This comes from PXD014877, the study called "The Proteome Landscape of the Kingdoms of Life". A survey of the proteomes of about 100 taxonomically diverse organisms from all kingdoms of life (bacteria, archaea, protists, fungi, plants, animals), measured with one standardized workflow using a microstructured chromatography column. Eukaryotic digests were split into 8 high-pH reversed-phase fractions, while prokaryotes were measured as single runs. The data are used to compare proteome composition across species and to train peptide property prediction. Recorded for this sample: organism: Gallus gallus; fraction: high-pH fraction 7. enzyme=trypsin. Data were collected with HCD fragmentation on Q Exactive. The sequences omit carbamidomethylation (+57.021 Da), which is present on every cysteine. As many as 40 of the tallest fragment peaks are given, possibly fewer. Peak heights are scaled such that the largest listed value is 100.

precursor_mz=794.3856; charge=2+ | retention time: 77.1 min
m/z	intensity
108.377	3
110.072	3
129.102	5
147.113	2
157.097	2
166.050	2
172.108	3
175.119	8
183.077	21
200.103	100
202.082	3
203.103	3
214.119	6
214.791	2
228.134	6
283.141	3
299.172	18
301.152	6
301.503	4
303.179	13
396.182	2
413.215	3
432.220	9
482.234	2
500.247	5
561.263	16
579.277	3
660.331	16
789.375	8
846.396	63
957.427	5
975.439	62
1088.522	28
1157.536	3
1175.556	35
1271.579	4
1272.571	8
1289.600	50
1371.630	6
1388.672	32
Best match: AQVNSLEGEVEEQR (99%)
Modifications: none; Chemical formula: C64H106N20O27; Theoretical neutral mass: 1586.7536 Da; Bond coverage: 12 of 13; Measured neutral mass: 1586.757 Da; Residues whose order the peaks leave open: A1-Q2
Annotated peaks: b2 at 200.103, y7 at 846.396, y8 at 975.439, y11 at 1289.600, y10 at 1175.556, y12 at 1388.672, y9 at 1088.522, b2-NH3 at 183.077, b3 at 299.172, y4 at 561.263, y5 at 660.331, y2 at 303.179, y3 at 432.220, y6 at 789.375, y11-NH3 at 1272.571, y1 at 175.119, int. VNS at 301.152, int. QV at 228.134, int. VN at 214.119, y12-NH3 at 1371.630, b5 at 500.247, y8-H2O at 957.427, y11-H2O at 1271.579, a2 at 172.108, int. VNS-H2O at 283.141, b4 at 413.215, y10-H2O 2+ at 579.277, y10-H2O at 1157.536, int. NS at 202.082, b5-H2O at 482.234